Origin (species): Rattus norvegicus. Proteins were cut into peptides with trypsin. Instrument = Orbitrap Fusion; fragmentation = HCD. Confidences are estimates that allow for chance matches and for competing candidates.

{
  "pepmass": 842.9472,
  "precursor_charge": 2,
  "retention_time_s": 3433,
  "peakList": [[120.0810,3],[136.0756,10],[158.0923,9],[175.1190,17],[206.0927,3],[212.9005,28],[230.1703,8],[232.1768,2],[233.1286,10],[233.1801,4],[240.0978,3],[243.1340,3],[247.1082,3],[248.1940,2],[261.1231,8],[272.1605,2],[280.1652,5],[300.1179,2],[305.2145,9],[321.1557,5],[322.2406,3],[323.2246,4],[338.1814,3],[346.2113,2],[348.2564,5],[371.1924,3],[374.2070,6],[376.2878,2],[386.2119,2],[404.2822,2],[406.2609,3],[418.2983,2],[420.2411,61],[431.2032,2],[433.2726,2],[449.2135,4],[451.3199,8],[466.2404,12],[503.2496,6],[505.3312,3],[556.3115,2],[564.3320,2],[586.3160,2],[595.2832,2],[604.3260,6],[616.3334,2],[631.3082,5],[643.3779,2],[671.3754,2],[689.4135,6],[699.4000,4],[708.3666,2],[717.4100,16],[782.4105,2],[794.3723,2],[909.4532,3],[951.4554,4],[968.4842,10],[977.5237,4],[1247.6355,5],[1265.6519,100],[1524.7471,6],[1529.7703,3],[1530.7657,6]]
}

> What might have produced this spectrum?
[+304.2071]-DPSLPYLEQYR
Posterior probability: 99%

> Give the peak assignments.
175.1190 y(1), 338.1814 y(2), 466.2404 y(3), 595.2832 y(4), 708.3666 y(5), 968.4842 y(7), 1265.6519 y(10), 420.2411 b(1), 604.3260 b(3), 717.4100 b(4), 977.5237 b(6), 158.0923 y(1)-NH3, 321.1557 y(2)-NH3, 449.2135 y(3)-NH3, 951.4554 y(7)-NH3, 1247.6355 y(10)-H2O, 586.3160 b(3)-H2O, 699.4000 b(4)-H2O, 689.4135 a(4), 233.1286 int(PY-CO), 243.1340 int(LE), 261.1231 int(PY), 371.1924 int(LEQ), 374.2070 int(LPY), 503.2496 int(PYLE), 631.3082 int(PYLEQ), 671.3754 int(PSLPYL), 794.3723 int(PYLEQY), 136.0756 imm Y, 305.2145 whole tag

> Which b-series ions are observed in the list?
b1, b3, b4 and b6.

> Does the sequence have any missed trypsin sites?
None were missed.